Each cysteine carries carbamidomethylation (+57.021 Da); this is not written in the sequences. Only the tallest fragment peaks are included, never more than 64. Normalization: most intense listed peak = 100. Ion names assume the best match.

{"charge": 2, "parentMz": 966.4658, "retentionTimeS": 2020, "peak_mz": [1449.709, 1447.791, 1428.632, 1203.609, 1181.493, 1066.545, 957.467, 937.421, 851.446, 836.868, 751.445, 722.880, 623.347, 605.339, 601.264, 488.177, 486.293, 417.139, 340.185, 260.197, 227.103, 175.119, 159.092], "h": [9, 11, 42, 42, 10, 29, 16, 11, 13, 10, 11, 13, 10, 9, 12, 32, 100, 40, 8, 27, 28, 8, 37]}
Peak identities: y2+ +LK = 260.197; y4+ +PE = 486.293; y5+ +H = 623.347; y6+ +K = 751.445; y9+ +AED = 1066.545; y10+ +H = 1203.609; y12++ +LQ = 722.880; y14++ +WA = 851.446; b3+ +DDW = 417.139; b4+ +A = 488.177; b5+ +L = 601.264; b8+ +QHA = 937.421; b10+ +ED = 1181.493; b14++ = 836.868; y5-H2O+ = 605.339; b12-H2O+ = 1428.632; precursor-H2O++ = 957.467; internal PE = 227.103; internal PEL = 340.185; imm(W) = 159.092
Ranked matches:
1. DDWALQHAEDKHPELK (99%)
Molecular formula: C85H126N24O28; Error: -0.2 ppm; Share of listed intensity explained: 95%; Backbone bonds with an ion: 11 of 15; Protein: Peptide chain release factor 3 (prfC, Q1CZP6); Location: 508-523

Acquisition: Sample from Myxococcus xanthus DK 1622. The sample: strain: DK1622 derivative. Digestion was done with trypsin. Mass spectrometer: Q Exactive.